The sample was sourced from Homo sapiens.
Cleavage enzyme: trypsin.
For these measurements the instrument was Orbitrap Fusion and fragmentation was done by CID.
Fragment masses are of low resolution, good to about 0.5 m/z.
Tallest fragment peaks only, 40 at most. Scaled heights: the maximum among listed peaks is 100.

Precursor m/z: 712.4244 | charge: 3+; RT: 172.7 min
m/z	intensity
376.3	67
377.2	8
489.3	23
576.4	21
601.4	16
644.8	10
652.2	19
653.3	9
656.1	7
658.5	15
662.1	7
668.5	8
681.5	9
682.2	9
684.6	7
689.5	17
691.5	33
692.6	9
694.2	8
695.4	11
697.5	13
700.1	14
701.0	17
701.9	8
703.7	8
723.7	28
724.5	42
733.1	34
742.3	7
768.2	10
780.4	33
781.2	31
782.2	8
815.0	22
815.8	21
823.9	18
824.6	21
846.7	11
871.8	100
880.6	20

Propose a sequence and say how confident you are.
#1 (tmt)-FLDK(ac)ALELNMLSLK(tmt), probability 0.99

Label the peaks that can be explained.
376.3 is y1, 489.3 is y2, 576.4 is y3, 689.5 is y4, 601.4 is b8^2, 658.5 is b9^2, 723.7 is b10^2, 780.4 is b11^2, 880.6 is b13^2, 823.9 is b12^2 or y12^2

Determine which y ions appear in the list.
y1, y2, y3 and y4.